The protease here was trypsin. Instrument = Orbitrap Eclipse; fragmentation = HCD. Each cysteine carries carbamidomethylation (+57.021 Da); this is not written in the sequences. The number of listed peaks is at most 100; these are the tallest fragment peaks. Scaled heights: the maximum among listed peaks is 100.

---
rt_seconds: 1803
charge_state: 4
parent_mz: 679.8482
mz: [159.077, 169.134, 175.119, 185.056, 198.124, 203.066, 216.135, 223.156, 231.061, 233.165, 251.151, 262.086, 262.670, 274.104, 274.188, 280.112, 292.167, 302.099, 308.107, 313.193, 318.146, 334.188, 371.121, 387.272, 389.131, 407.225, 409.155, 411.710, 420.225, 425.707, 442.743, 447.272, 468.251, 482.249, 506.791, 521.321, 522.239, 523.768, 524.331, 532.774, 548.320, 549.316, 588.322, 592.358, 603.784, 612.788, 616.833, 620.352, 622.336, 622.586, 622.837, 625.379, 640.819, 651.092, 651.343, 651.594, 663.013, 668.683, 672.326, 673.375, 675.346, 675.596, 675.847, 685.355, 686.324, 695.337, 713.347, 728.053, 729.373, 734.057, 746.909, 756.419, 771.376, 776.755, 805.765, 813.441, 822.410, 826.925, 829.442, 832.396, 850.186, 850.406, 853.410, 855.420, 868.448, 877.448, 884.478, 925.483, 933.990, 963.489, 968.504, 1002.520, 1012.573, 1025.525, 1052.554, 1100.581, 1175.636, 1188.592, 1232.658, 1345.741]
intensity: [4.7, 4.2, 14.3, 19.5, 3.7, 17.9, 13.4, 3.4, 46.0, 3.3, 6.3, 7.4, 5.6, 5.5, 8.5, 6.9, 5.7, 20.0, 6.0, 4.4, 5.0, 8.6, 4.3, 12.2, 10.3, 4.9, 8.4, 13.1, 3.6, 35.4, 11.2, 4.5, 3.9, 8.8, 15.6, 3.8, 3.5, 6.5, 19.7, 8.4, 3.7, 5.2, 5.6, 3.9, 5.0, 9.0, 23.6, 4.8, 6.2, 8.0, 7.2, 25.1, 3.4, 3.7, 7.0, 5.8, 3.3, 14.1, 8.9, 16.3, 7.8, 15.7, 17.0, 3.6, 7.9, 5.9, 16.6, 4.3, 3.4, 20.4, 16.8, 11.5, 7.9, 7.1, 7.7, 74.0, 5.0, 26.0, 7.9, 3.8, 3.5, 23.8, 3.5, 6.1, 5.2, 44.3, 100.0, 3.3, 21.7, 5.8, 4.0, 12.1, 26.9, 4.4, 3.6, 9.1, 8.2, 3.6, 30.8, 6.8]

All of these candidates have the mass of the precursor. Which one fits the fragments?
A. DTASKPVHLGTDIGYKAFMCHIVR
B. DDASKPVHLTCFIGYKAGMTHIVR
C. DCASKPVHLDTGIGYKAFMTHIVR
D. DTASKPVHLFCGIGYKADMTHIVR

Result: B, DDASKPVHLTCFIGYKAGMTHIVR. b and y ions matched: 5 for A, 43 for B, 10 for C and 8 for D.

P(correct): 0.99
Peak annotations: 159.077 (int AS), 175.119 (y1), 198.124 (int SK-H2O), 203.066 (a2), 216.135 (int SK), 223.156 (int HL-CO), 231.061 (b2), 251.151 (int HL), 262.086 (int TC), 262.670 (y4^2), 274.104 (a3), 274.188 (y2), 280.112 (int CF-CO), 292.167 (int YK), 302.099 (b3), 308.107 (int CF), 313.193 (y5^2), 334.188 (int PVH), 371.121 (b4-H2O), 387.272 (y3), 389.131 (b4), 407.225 (y7^2), 409.155 (int TCF), 420.225 (int GYKA), 425.707 (b8^2), 442.743 (y8^2), 447.272 (int PVHL), 482.249 (b9^2), 506.791 (y9^2), 522.239 (int LTCF), 523.768 (b10-H2O^2), 524.331 (y4), 532.774 (b10^2), 548.320 (int PVHLT), 588.322 (y10^2), 603.784 (b11-H2O^2), 612.788 (b11^2), 616.833 (y11^2), 622.336 (y22^4), 622.586 (y22^4 isotope), 622.837 (y22^4 2nd isotope), 625.379 (y5), 651.092 (y23^4), 651.343 (y23^4 isotope), 651.594 (y23^4 2nd isotope), 668.683 (y17^3), 673.375 (y12^2), 675.346 (parent-H2O^4), 675.596 (parent-NH3^4), 675.847 (parent-NH3^4 isotope), 685.355 (a7), 686.324 (b12^2), 695.337 (b7-H2O), 713.347 (b7), 734.057 (y19^3), 746.909 (y13^2), 756.419 (y6), 771.376 (b14^2), 776.755 (y20^3), 805.765 (y21^3), 813.441 (y7), 822.410 (a8), 826.925 (y14^2), 829.442 (y22^3), 832.396 (b8-H2O), 850.406 (b8), 868.448 (y15-H2O^2), 877.448 (y15^2), 884.478 (y8), 925.483 (y16-NH3^2), 933.990 (y16^2), 963.489 (b9), 1002.520 (y17^2), 1012.573 (y9), 1100.581 (y19^2), 1175.636 (y10), 1232.658 (y11), 1345.741 (y12)